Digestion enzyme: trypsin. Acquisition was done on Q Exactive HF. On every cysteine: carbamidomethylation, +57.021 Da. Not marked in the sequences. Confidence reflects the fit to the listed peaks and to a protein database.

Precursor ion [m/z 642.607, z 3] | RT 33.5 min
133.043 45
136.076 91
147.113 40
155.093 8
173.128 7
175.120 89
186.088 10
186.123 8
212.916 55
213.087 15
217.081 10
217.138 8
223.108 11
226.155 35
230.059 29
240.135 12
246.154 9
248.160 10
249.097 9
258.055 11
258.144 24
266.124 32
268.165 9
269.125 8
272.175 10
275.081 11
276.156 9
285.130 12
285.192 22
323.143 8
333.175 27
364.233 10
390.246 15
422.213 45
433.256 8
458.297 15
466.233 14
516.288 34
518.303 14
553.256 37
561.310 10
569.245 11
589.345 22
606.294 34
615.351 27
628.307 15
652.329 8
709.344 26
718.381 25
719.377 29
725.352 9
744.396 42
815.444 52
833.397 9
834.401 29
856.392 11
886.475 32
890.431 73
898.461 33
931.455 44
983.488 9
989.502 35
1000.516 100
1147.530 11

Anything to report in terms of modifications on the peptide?
No, nothing to report.

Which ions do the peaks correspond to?
133.04 a1, 931.46 y8, 147.11 y1, 606.29 y5, 719.38 y6, 834.40 y7, 333.18 y3, 258.14 y2-H2O, 466.23 y8²⁺, 275.08 b2, 258.06 b2-NH3, 1147.53 y10, 276.16 y2

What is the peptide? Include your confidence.
CNTDCKTDPDICIGEK
Assignment confidence: very strong, 99%

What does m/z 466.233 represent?
The signal at m/z 466.233 corresponds to y8²⁺, namely the last 8 residues (PDICIGEK), charge 2+.

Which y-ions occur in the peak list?
y1, y2, y3, y5, y6, y7, y8 and y10.

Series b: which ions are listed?
b2.